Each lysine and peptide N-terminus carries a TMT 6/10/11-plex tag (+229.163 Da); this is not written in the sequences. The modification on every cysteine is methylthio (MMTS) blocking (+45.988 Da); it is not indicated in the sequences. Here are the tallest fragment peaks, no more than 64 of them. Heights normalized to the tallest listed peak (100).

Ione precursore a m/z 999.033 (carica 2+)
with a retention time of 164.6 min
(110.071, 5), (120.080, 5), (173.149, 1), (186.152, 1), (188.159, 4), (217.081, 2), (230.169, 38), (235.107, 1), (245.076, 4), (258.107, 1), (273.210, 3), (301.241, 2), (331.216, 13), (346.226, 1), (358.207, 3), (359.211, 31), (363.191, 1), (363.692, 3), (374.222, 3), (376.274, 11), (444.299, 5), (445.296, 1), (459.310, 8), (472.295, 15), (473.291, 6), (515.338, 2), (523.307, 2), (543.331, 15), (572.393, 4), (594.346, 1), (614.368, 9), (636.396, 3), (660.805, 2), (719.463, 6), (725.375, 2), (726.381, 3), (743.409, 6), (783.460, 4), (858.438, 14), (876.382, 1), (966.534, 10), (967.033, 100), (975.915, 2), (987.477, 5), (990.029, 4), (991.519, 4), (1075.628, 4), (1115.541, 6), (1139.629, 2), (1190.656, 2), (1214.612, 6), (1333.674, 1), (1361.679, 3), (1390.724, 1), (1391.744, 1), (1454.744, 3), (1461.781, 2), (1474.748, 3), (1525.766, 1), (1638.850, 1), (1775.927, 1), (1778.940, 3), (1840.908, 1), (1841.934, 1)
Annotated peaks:
- y_1, 376.274
- y_2, 523.307
- y_3, 636.396
- y_4, 783.460
- y_7, 1139.629
- y_10, 1454.744
- y_11, 1525.766
- y_12, 1638.850
- b_1, 359.211
- b_2, 472.295
- b_3, 543.331
- b_4, 614.368
- b_5, 743.409
- b_6, 858.438
- b_7, 987.477
- b_8, 1115.541
- b_9, 1214.612
- b_10, 1361.679
- b_11, 1474.748
- y_2-CH4SO, 459.310
- y_3-CH4SO, 572.393
- y_4-CH4SO, 719.463
- y_7-CH4SO, 1075.628
- y_8-CH4SO, 1190.656
- y_11-CH4SO, 1461.781
- a_1, 331.216
- a_2, 444.299
- a_3, 515.338
- a_10, 1333.674
- precursor-CH4SO²⁺, 967.033
- precursor-H2O²⁺, 990.029
- ED-CO internal, 217.081
- ED internal, 245.076
- EQ internal, 258.107
- F immonium, 120.080
- intact tag, 230.169
Top hit: ELAAEDEQVFLM(+15.99)K
ID confidence: 0.99
Molecular formula: C83[13C]8H147N17[15N]2O28S
Calculated mass: 1996.0593 Da
Intensity explained: 83%
Backbone bonds with an ion: 12 of 12
Measured neutral mass: 1996.051 Da
Residues whose order the peaks leave open: none

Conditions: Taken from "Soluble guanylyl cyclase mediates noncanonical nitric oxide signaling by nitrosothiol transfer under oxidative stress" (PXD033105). Species in the dataset: Mus musculus and Rattus norvegicus. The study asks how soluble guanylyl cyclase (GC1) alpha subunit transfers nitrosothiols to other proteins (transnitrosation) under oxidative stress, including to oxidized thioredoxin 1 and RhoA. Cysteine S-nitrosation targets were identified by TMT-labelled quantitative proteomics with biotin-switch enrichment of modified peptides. Digestion enzyme: trypsin. These spectra were measured on Q Exactive HF.